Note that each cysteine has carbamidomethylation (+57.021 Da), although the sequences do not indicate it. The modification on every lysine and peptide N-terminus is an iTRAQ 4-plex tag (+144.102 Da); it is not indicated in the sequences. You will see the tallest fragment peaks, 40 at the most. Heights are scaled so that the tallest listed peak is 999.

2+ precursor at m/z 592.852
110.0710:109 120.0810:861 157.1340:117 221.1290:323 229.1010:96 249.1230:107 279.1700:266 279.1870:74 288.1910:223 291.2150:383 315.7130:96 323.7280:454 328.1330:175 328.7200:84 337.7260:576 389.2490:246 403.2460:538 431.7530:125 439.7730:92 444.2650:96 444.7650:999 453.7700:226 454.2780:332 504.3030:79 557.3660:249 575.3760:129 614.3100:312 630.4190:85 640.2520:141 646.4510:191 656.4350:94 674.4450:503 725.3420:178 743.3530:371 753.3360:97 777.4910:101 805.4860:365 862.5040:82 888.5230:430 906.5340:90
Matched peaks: {"y2": 279.1700, "b3": 575.3760, "b4": 674.4450, "b4 2+": 337.7260, "b5": 805.4860, "b5 2+": 403.2460, "b6": 906.5340, "b6 2+": 453.7700, "b3-H2O": 557.3660, "b4-H2O": 656.4350, "b4-H2O 2+": 328.7200, "b6-H2O": 888.5230, "b6-H2O 2+": 444.7650, "a4": 646.4510, "a5": 777.4910, "internal TF-CO": 221.1290, "internal TF": 249.1230, "imm(F)": 120.0810}
Candidate sequences:
* KGTVMTFL (prob. 98%)
PTMs: only the fixed ones | Molecular formula: C49[13C]6H93N11[15N]2O13S | Calculated mass: 1183.6879 Da | Intensity explained: 61% | Bond coverage: 4 of 7 | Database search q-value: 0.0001 | Protein match: D-dopachrome decarboxylase (Ddt, O35215) | Position in protein: 111-118 | Order not shown by the fragments: K1-T3, F7-L8

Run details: Organism of origin: Mus musculus. Sample conditions: material: sperm; itraq mix: Cmtm4 knockout and wild type. Digestion was done with trypsin. MS used: Q Exactive.